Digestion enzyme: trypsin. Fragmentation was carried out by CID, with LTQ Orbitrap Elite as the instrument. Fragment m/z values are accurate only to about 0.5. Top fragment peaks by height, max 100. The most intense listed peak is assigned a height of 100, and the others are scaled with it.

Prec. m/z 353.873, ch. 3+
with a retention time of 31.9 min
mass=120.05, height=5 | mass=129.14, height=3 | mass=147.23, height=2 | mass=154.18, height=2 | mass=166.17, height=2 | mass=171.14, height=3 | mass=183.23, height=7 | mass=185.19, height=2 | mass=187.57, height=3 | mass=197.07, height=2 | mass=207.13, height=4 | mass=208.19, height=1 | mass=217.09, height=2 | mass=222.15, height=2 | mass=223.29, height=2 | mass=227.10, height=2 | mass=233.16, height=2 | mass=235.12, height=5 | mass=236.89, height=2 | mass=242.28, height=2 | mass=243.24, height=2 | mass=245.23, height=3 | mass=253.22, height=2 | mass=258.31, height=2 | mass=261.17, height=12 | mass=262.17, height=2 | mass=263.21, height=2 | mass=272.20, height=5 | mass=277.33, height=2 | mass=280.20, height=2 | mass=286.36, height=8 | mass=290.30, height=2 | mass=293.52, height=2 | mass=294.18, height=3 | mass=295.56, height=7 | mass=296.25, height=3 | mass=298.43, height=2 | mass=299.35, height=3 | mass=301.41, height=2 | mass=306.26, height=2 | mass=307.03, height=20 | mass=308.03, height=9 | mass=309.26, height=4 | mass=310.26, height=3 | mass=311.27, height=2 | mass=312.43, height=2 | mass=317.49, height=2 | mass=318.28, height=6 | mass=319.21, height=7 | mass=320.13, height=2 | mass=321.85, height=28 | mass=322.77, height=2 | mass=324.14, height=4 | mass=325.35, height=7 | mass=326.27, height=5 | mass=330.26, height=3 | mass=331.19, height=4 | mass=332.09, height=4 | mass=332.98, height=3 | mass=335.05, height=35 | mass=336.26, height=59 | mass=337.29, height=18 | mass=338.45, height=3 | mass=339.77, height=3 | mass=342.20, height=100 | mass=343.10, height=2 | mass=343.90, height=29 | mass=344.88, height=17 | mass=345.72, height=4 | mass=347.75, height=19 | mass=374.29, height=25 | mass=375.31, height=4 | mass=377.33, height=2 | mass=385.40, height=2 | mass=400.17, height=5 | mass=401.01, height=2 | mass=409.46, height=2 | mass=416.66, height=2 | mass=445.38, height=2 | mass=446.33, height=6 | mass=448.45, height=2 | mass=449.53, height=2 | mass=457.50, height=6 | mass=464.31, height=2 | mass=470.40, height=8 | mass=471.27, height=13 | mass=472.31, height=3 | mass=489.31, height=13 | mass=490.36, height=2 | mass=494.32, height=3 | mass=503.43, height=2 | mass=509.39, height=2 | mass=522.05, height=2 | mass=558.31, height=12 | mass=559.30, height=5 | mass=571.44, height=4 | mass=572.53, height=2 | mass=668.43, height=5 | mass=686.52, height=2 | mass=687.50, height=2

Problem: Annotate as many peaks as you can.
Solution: 261.17 is y2 +NK | 374.29 is y3 +I | 489.31 is y4 +D | 470.40 is b4 | 571.44 is b5 +T | 286.36 is b5^2 | 343.90 is b6^2 +D | 471.27 is y4-H2O | 335.05 is b6-H2O^2 | 375.31 is y3 iso1 | 472.31 is y4-H2O iso1 | 490.36 is y4 iso1 | 572.53 is b5 iso1

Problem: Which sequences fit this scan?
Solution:
#1 KILDTDINK	high, 98%

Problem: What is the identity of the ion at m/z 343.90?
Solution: The annotation at m/z 343.90 is b6^2, which stands for the first 6 residues (KILDTD), charge 2+.